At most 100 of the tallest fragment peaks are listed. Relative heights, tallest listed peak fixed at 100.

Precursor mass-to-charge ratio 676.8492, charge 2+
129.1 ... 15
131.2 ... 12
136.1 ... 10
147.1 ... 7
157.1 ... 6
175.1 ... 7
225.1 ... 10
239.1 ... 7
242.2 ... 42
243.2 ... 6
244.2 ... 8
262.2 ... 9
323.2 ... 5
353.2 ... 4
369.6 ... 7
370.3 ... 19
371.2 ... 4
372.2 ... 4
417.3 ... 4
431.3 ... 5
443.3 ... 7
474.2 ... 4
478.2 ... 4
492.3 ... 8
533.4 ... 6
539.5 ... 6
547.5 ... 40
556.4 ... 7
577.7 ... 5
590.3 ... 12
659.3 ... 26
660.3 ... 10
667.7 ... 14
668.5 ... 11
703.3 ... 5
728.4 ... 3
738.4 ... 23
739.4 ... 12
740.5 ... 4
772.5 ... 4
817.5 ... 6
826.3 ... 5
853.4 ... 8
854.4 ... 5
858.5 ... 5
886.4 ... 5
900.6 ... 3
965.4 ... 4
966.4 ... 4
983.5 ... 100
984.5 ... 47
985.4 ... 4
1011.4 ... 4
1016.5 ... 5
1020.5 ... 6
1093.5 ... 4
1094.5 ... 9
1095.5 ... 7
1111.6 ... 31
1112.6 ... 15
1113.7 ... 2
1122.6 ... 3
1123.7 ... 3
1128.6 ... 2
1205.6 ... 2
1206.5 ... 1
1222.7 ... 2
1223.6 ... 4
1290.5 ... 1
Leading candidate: LQQPNLSENGPR
Conf.: 99%
Modified residues: none; Elemental formula: C56H93N19O20; Monoisotopic mass: 1351.6844 Da; Precursor error: -0.4 ppm; Bonds covered: 7 of 11; From protein: Pericentrin (Pcnt, P48725); Position in protein: 1757-1768; Residues whose order the peaks leave open: L1-Q2, S7-E8, N9-P11
Fragment annotation: y1 at 175.1 | y4 at 443.3 | y6 at 659.3 | y7 at 772.5 | y8 at 886.4 | y9 at 983.5 | y9^2+ at 492.3 | y10 at 1111.6 | y10^2+ at 556.4 | b2 at 242.2 | b3 at 370.3 | y1-H2O at 157.1 | y9-H2O at 965.4 | y10-H2O at 1093.5 | y10-NH3 at 1094.5 | y10-H2O^2+ at 547.5 | y11-NH3 at 1222.7 | b2-NH3 at 225.1 | b3-NH3 at 353.2 | p-H2O^2+ at 667.7 | b3 isotope at 371.2 | y6 isotope at 660.3 | y9 isotope at 984.5 | y10-NH3 isotope at 1095.5 | y10 isotope at 1112.6

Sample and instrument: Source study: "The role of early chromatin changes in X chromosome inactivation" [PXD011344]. The biological source of the sample is Mus musculus. Recorded for this sample: strain: TX1072 female embryonic stem cell line or derived clone; material: embryonic stem cell nuclear extract; extract: anti-FLAG immunoprecipitation, on-bead digest. The enzyme used for digestion was trypsin. Tandem mass spectra were obtained on Orbitrap Fusion by means of HCD fragmentation. MS2 resolution: low (0.5 m/z tolerance).